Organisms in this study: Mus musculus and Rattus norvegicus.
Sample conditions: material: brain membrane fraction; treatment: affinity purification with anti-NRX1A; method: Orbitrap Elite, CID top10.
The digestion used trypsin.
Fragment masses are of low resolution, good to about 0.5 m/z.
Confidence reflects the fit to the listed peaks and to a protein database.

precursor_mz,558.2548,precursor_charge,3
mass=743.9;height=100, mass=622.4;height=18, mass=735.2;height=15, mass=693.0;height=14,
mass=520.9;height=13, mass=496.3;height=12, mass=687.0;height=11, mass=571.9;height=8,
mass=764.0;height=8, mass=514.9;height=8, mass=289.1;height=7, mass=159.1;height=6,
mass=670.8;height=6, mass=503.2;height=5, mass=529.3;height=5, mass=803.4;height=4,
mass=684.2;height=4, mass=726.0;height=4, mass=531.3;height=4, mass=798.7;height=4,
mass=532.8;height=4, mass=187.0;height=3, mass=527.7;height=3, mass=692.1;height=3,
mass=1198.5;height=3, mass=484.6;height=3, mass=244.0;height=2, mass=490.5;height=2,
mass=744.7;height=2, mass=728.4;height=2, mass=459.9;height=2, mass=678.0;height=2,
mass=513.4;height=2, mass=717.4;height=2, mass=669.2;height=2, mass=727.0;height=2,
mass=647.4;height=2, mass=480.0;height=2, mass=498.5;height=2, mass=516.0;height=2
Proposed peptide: SVNETHSDRENDAAK 0.99
Calculated monoisotopic mass: 1671.7449 Da
Matched intensity: 74%
Bonds covered: 11 of 14
Protein's organism: Mus musculus
Order not fixed by the main ion series: H6-S7, E10-D12
Annotated peaks: 289.1 y3+; 647.4 y6+; 803.4 y7+; 459.9 y8++; 571.9 y10++; 622.4 y11++; 687.0 y12++; 743.9 y13++; 496.3 y13+++; 529.3 y14+++; 187.0 b2+; 531.3 b5+; 693.0 b12++; 728.4 b13++; 764.0 b14++; 678.0 y12-H2O++; 159.1 a2+; 735.2 y13-H2O++ or y13-NH3++